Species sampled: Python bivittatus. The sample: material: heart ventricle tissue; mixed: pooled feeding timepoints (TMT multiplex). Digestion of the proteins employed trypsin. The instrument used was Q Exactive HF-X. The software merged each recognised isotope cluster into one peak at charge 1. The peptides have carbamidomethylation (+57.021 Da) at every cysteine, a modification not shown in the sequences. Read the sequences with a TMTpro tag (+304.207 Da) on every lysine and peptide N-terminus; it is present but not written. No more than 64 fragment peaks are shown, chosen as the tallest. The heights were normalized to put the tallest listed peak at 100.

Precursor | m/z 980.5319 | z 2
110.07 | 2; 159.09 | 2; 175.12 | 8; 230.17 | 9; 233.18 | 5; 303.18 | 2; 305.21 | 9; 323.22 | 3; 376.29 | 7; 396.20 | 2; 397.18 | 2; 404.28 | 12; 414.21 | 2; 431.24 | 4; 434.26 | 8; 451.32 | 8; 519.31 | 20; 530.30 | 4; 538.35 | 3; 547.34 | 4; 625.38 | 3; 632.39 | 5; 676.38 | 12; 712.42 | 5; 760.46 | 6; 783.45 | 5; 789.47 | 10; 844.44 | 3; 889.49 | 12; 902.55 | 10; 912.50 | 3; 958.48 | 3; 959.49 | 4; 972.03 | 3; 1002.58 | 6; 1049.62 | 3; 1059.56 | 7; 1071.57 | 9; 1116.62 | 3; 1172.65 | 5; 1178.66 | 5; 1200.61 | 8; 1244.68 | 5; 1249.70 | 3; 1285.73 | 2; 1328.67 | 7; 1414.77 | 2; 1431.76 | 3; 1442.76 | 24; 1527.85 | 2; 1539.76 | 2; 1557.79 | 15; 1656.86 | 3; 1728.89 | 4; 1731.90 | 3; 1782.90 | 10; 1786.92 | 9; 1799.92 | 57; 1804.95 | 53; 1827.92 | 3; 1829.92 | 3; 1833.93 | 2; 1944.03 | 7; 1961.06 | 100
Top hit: VDLQEINQWVQQR (confident)
Mods: only the fixed ones
Formula: C80[13C]7H139N23[15N]2O26
Monoisotopic mass: 1959.0499 Da
Error: -0.3 ppm
Protein match: Pigment epithelium-derived factor (SERPINF1, A0A9F2REC2)
Position in protein: 174-186
Organism: Python bivittatus
Ions assigned: 159.09 = W immonium; 175.12 = y1; 303.18 = y2; 305.21 = whole tag; 376.29 = a1; 404.28 = b1; 414.21 = y3-NH3; 431.24 = y3; 519.31 = b2; 530.30 = y4; 632.39 = b3; 760.46 = b4; 844.44 = y6; 889.49 = b5; 958.48 = y7; 1002.58 = b6; 1071.57 = y8; 1116.62 = b7; 1200.61 = y9; 1244.68 = b8; 1328.67 = y10; 1539.76 = y12-NH3